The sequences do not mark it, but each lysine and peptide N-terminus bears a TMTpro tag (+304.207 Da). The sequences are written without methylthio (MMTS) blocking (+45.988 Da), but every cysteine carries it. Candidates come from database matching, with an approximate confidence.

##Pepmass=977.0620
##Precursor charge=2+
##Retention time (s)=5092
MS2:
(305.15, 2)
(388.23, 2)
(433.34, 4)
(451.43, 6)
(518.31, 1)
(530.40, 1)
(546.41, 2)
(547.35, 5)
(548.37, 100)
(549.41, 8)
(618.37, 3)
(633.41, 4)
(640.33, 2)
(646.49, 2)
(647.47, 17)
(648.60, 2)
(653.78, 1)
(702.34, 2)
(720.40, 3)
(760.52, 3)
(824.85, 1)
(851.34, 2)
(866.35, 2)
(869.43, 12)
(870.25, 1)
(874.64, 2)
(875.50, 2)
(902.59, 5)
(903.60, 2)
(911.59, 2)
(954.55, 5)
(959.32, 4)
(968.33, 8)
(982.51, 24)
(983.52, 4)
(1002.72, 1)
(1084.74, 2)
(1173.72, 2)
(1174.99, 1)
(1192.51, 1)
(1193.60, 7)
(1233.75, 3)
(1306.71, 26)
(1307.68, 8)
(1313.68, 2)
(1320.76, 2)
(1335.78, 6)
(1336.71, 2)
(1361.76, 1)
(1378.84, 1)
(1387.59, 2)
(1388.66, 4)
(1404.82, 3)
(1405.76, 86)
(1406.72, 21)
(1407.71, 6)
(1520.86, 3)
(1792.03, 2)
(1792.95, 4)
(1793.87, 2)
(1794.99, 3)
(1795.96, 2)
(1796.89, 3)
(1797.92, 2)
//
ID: QLSSCLPNIVPK 99%
Molecular formula: C74[13C]14H151N17[15N]4O23S2; Error: +0.5 ppm; Matched intensity: 79%; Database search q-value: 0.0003; Species: Homo sapiens; Order not fixed by the main ion series: none
Ions assigned:
y1: 451.43
y2-H2O: 530.40
b2: 546.41
y2: 548.37
y2 13C: 549.41
b3: 633.41
y3: 647.47
y3 13C: 648.60
b4: 720.40
y4: 760.52
b5-H2O: 851.34
b5: 869.43
b5 13C: 870.25
y5: 874.64
precursor-H2O++: 968.33
b6: 982.51
b6 13C: 983.52
y7: 1084.74
b8: 1193.60
y8: 1233.75
b9: 1306.71
b9 13C: 1307.68
y9: 1320.76
b10-NH3: 1388.66
b10: 1405.76
b10 13C: 1406.72
y11: 1520.86

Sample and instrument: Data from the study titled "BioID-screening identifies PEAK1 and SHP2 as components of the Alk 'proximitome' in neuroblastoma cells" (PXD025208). The sample analysed here came from Homo sapiens. Sample details: strain: neuroblastoma cell line expressing inducible ALK-BirA*; material: cells; extract: streptavidin pull-down of biotinylated proteins. Protease for the digest: trypsin. Instrument: Orbitrap Fusion Lumos, CID. Fragments were measured at unit resolution, so match them within 0.5 m/z.